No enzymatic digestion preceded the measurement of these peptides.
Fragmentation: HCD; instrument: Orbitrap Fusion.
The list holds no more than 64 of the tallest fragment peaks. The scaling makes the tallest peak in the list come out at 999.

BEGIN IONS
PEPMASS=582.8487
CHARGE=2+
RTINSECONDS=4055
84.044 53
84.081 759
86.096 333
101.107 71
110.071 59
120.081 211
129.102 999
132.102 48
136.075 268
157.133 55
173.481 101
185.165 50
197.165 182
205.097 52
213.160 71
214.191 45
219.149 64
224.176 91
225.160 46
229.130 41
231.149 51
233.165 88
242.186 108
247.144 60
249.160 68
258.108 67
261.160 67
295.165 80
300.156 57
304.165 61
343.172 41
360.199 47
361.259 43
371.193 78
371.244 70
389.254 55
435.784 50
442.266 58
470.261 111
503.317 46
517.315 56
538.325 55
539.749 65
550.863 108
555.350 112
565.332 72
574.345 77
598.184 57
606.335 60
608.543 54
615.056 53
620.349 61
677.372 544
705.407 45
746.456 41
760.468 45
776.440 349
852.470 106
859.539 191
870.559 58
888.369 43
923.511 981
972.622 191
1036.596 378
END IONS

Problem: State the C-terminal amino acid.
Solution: It is alanine (A).

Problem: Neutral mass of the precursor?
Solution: 1163.683 Da, found by subtracting 1.00728 from the m/z and multiplying the difference by 2.

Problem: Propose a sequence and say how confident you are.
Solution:
* KLFVGFLNRA [high]

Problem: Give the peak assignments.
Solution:
imm. K-NH3	84.08
imm. L/I	86.10
a_1	101.11
imm. F	120.08
int GF	205.10
a_2	214.19
int FV-CO	219.15
b_2-H2O	224.18
b_2-NH3	225.16
y_2-NH3	229.13
int LF-CO	233.17
b_2	242.19
int FV	247.14
int LF	261.16
int FVG	304.17
y_3-NH3	343.17
y_3	360.20
a_3	361.26
b_3-H2O	371.24
b_3	389.25
b_9^2	538.33
y_5	620.35
y_6	677.37
y_7	776.44
y_8	923.51
y_9	1036.60

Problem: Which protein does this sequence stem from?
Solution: Sphingomyelin phosphodiesterase 4 (SMPD4, Q9NXE4), residues 482 to 491.

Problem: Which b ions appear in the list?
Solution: b2, b3 and b9.

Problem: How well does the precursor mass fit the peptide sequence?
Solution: Error in ppm: +1.1 (calculated m/z 582.8480).

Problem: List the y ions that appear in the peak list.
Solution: y3, y5, y6, y7, y8 and y9.